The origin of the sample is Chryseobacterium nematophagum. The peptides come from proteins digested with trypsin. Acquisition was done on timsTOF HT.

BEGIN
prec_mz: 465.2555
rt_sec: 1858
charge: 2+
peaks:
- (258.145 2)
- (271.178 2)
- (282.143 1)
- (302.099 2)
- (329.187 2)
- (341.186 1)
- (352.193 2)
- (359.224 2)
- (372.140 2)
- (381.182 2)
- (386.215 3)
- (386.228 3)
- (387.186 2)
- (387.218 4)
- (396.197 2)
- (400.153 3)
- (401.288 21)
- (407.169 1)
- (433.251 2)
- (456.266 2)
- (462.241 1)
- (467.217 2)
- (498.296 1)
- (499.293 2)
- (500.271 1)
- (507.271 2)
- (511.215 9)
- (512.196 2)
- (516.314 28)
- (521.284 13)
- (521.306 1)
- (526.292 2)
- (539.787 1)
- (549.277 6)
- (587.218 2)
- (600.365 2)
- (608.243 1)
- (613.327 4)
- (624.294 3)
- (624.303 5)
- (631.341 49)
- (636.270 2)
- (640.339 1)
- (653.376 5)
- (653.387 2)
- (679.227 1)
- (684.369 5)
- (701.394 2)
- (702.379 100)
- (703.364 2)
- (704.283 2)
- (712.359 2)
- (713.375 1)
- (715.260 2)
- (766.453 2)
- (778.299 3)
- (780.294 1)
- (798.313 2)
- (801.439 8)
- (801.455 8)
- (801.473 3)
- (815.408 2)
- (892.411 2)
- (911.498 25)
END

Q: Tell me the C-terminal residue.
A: Arginine, written R.

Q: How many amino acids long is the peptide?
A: Its length is 8 residues.

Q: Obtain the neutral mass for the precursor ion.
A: By the relation M = (m/z − 1.00728) × 2, M is 928.496 Da.

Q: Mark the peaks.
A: y(6) (702.379); y(5) (631.341); y(4) (516.314); y(3) (401.288); b(5)-H2O (511.215); y(7) (801.439); b(6)-H2O (624.303); y(6)-H2O (684.369); y(5)-H2O (613.327); y(4)-NH3 (499.293); a(3) (271.178); b(5)-NH3 (512.196); internal AN(+0.98)D (302.099); b(3)-NH3 (282.143)

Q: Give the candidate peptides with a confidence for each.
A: QVAN(+0.98)DLLR (high)

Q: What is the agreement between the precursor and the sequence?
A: Calculation gives m/z 465.2562, hence an error of -1.4 ppm.